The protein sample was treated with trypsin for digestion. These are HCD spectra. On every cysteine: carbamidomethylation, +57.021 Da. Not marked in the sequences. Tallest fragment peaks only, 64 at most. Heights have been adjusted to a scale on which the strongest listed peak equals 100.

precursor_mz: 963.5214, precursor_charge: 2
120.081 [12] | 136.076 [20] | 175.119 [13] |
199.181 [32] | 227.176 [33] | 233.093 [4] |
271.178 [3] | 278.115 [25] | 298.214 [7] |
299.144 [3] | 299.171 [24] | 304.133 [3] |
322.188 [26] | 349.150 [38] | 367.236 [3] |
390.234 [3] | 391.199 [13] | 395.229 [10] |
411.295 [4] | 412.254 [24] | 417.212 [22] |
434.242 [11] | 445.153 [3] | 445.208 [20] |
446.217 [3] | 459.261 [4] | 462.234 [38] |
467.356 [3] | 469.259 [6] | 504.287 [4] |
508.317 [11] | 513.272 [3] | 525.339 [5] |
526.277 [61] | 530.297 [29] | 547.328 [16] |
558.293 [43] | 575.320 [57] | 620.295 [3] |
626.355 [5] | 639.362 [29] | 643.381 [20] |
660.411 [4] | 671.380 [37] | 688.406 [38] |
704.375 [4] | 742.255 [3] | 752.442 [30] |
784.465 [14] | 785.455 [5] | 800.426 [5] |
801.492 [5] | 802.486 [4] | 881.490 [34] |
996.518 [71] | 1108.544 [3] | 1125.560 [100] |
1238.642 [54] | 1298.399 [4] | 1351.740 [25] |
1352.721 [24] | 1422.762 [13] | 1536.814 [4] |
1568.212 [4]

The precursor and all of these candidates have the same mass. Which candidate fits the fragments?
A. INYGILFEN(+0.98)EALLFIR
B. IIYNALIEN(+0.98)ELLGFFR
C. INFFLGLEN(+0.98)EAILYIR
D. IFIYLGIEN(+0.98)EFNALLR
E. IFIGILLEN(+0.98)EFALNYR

Option B: IIYNALIEN(+0.98)ELLGFFR. Count the b and y ions that match: 2 for A, 19 for B, 1 for C, 1 for D and 1 for E.

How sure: 99%
Fragment ions: {"120.081": "immonium F", "136.076": "immonium Y", "175.119": "y1", "199.181": "a2", "227.176": "b2", "278.115": "int YN", "298.214": "int ALI", "299.171": "int NAL", "322.188": "y2", "349.150": "int YNA", "390.234": "b3", "391.199": "int IYN", "412.254": "int NALI", "462.234": "int IYNA", "469.259": "y3", "504.287": "b4", "526.277": "y4", "547.328": "a5", "558.293": "b5-NH3", "575.320": "b5", "639.362": "y5", "660.411": "a6", "671.380": "b6-NH3", "688.406": "b6", "752.442": "y6", "784.465": "b7-NH3", "801.492": "b7", "881.490": "y7", "996.518": "y8", "1108.544": "y9-NH3", "1125.560": "y9", "1238.642": "y10", "1351.740": "y11", "1422.762": "y12", "1536.814": "y13"}